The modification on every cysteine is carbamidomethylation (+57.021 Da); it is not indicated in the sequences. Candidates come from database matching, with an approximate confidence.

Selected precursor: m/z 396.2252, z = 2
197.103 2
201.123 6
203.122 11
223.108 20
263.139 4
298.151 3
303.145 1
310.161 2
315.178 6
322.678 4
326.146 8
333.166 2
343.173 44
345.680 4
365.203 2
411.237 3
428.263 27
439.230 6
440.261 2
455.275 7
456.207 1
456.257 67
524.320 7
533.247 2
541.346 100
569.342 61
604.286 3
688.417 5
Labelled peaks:
541.346: a5
456.257: b4
569.342: b5
343.173: b3
428.263: a4
223.108: y2
326.146: b3-NH3
439.230: b4-NH3
315.178: a3
197.103: b2-NH3
Proposed sequence: RGELLFG
Posterior probability: 85%
Calculated monoisotopic mass: 790.4337 Da | Intensity explained: 83% | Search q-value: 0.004 | Observed mass: 790.436 Da | Residues whose order the peaks leave open: R1-E3, F6-G7

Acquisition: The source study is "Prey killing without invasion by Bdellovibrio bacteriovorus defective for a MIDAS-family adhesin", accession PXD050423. Proteomics of empty E. coli prey bdelloplasts left after predation by a Bdellovibrio bacteriovorus mutant lacking the MIDAS adhesin gene bd0875. The aim was to show that predator proteins secreted during failed invasion remain in the dead prey. A single enriched sample was analysed. Sample conditions: organism: Escherichia coli prey with Bdellovibrio bacteriovorus predator; strain: B. bacteriovorus HD100 Δbd0875 on E. coli S17-1; material: empty bdelloplasts enriched by Percoll gradient; genotype: predator deletion of bd0875 (MIDAS adhesin). The digesting enzyme was trypsin. MS/MS on Q Exactive, fragmentation by HCD.